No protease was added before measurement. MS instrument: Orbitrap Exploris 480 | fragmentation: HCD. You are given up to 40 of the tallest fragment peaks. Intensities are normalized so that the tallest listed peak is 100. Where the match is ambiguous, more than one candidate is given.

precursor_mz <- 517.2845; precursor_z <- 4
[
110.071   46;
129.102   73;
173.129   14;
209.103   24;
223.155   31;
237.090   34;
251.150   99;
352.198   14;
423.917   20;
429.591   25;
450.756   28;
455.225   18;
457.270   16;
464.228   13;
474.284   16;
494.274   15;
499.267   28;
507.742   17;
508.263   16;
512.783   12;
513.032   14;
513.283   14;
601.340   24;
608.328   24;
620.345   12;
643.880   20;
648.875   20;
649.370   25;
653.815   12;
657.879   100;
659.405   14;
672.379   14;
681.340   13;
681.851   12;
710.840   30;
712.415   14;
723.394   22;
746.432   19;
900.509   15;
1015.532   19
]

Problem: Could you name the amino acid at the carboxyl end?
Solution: Arginine, i.e. R.

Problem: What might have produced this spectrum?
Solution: HAITATQKTVDGPSGKLWR (near certain, 99%)

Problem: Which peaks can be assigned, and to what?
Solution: 110.071 is immonium H, 209.103 is b2, 450.756 is y8++, 474.284 is y3, 494.274 is b5, 499.267 is y9-H2O++, 508.263 is y9++, 512.783 is parent-H2O++++, 513.032 is parent-NH3++++, 513.283 is parent-NH3++++ isotope, 608.328 is y11++, 659.405 is y5, 672.379 is y12++, 746.432 is y6, 900.509 is y8, 1015.532 is y9

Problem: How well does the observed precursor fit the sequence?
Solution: The calculated m/z equals 517.2840; accordingly, the error equals +1.0 ppm.

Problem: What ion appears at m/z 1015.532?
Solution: Peak m/z 1015.532 -> y9: the last 9 residues (DGPSGKLWR), charge 1+.

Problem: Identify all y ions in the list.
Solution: y3, y5, y6, y8, y9, y11 and y12.

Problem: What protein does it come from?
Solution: Glyceraldehyde-3-phosphate dehydrogenase (GAPDH, P04406, Homo sapiens), residues 179 to 197.